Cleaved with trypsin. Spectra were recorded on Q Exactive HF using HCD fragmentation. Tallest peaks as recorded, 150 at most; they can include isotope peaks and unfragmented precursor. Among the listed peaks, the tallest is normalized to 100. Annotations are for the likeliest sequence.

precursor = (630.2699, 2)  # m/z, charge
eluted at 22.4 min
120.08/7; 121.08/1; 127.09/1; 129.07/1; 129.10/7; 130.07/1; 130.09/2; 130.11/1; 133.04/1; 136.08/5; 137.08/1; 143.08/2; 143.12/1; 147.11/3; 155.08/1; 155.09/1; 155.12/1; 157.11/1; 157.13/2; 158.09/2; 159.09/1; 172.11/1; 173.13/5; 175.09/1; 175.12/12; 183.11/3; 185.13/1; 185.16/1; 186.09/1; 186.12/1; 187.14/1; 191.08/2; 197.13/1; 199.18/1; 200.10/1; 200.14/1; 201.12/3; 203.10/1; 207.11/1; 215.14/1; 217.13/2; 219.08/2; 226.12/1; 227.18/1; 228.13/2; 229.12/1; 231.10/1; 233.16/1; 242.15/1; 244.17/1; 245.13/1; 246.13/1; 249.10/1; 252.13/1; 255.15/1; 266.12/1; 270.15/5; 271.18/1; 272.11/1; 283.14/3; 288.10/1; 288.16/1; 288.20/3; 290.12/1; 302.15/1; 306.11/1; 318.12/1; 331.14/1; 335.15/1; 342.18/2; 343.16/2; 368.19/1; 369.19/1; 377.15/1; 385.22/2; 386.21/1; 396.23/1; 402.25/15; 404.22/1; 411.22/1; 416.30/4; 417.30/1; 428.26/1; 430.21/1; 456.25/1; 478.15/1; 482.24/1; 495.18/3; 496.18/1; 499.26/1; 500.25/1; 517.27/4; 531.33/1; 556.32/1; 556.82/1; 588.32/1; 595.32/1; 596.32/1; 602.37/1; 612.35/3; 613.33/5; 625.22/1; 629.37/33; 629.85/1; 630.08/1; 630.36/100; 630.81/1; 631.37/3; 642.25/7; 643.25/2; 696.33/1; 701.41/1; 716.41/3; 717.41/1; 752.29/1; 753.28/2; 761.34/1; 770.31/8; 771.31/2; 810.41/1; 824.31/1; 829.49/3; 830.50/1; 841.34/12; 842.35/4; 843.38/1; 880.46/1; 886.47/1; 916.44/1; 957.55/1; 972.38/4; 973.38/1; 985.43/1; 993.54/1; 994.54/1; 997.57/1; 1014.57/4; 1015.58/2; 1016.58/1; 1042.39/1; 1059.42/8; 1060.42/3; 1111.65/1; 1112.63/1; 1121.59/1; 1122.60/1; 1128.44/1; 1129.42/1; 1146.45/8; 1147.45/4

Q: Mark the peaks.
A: 175.12 (y1+), 335.15 (y2+), 495.18 (y3+), 642.25 (y4+), 770.31 (y5+), 841.34 (y6+), 972.38 (y7+), 1059.42 (y8+), 1146.45 (y9+), 201.12 (b2+), 288.16 (b3+), 157.11 (y1-H2O+), 158.09 (y1-NH3+), 318.12 (y2-NH3+), 478.15 (y3-NH3+), 625.22 (y4-NH3+), 753.28 (y5-NH3+), 377.15 (y5-NH3++), 824.31 (y6-NH3+), 1042.39 (y8-NH3+), 1128.44 (y9-H2O+), 1129.42 (y9-NH3+), 183.11 (b2-H2O+), 270.15 (b3-H2O+), 173.13 (a2+), 172.11 (internal AQ-CO), 191.08 (internal SM-CO), 200.10 (internal AQ), 219.08 (internal SM), 272.11 (internal SMA-H2O), 288.10 (internal SSM-H2O), 290.12 (internal SMA), 306.11 (internal SSM), 331.14 (internal MAQ), 120.08 (F immonium), 133.04 (C(cam) immonium), 121.08 (F immonium iso1), 496.18 (y3+ iso1), 643.25 (y4+ iso1), 771.31 (y5+ iso1), 842.35 (y6+ iso1), 973.38 (y7+ iso1), 1060.42 (y8+ iso1), 1147.45 (y9+ iso1)

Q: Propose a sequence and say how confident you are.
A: ISSMAQFC(cam)C(cam)R
Confidence: 99%

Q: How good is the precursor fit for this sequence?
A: m/z calculated: 630.2701. Resulting error: -0.3 ppm.

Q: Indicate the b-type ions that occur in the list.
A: b2 and b3.